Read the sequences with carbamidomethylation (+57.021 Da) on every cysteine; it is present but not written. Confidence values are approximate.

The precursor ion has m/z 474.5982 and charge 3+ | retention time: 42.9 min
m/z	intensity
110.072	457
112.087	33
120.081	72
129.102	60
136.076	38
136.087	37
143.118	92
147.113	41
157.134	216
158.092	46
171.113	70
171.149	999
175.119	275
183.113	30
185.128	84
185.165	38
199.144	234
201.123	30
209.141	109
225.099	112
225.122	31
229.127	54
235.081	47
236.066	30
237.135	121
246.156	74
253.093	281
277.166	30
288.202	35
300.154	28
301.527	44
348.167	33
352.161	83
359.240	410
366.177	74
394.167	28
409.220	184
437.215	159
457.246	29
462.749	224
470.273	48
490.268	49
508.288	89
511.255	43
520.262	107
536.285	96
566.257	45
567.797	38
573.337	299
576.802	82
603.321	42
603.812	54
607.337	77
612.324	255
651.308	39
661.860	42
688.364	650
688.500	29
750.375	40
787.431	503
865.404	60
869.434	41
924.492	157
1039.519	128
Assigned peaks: [(175.119, "y1"), (246.156, "y2"), (359.240, "y3"), (573.337, "y5"), (688.364, "y6"), (787.431, "y7"), (924.492, "y8"), (462.749, "y8(2+)"), (1039.519, "y9"), (520.262, "y9(2+)"), (576.802, "y10(2+)"), (612.324, "y11(2+)"), (661.860, "y12(2+)"), (199.144, "b2"), (158.092, "y1-17"), (229.127, "y2-17"), (457.246, "y4-17"), (511.255, "y9-18(2+)"), (567.797, "y10-18(2+)"), (603.321, "y11-18(2+)"), (603.812, "y11-17(2+)"), (171.149, "a2"), (143.118, "internal VA-28"), (157.134, "internal AL-28"), (171.113, "internal VA"), (185.128, "internal AL"), (209.141, "internal HV-28"), (225.099, "internal DH-28"), (237.135, "internal HV"), (253.093, "internal DH"), (300.154, "internal ALD"), (352.161, "internal DHV"), (366.177, "internal LDH"), (437.215, "internal ALDH"), (110.072, "H immonium"), (112.087, "R-17 immonium")]
Best hit: VVALDHVDVDIAR
Confidence in the match: very strong, 99%
Modifications: none | Formula: C62H104N18O20 | Error: +3.8 ppm | Matched intensity: 82% | Cleavages seen: 11 of 12 | Observed mass: 1420.773 Da | Order taken from the database: V9-D10

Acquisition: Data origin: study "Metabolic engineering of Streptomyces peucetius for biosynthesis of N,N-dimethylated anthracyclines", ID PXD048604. Species: Streptomyces peucetius subsp. caesius. Peptides were generated by digestion with trypsin. Precursors were fragmented using HCD; instrument: Q Exactive HF.